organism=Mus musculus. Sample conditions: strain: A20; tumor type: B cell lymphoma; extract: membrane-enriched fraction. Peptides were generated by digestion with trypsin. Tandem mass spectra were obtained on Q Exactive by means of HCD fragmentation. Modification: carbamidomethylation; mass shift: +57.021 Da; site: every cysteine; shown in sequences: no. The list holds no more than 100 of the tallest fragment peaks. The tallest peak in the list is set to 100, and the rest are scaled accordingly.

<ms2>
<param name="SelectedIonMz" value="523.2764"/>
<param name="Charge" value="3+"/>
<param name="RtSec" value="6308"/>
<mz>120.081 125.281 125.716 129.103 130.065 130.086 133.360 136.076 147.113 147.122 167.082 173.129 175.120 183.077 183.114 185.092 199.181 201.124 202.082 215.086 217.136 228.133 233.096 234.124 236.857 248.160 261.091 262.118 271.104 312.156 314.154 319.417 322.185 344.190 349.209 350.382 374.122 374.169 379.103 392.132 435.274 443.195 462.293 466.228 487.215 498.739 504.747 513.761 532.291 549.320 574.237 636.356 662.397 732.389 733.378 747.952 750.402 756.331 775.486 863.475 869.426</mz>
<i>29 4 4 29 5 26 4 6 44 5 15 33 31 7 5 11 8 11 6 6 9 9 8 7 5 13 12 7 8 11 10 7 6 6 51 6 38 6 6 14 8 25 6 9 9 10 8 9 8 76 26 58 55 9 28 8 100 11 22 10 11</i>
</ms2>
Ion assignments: 750.402 is y7 | 549.320 is y5 | 636.356 is y6 | 349.209 is y3 | 147.113 is y1 | 374.122 is b3-H2O | 173.129 is internal LS-CO | 129.103 is y1-H2O | 733.378 is y7-NH3 | 130.086 is y1-NH3 | 574.237 is b5-H2O | 392.132 is b3 | 248.160 is y2 | 261.091 is b2 | 201.124 is internal LS | 732.389 is y7-H2O | 228.133 is internal IN | 233.096 is a2 | 462.293 is y4 | 202.082 is internal NS | 183.114 is internal LS-H2O
Possible identities:
- EMMLSIINSSITTK (prob. 0.99)
PTMs: none
Formula: C66H118N16O23S2
Mass error: +4.9 ppm
Share of listed intensity explained: 58%
Backbone bonds with an ion: 9 of 13
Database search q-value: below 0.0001
Species: Mus musculus
Precursor neutral mass: 1566.807 Da
Residues the ladder does not order: E1-M2, L4-I7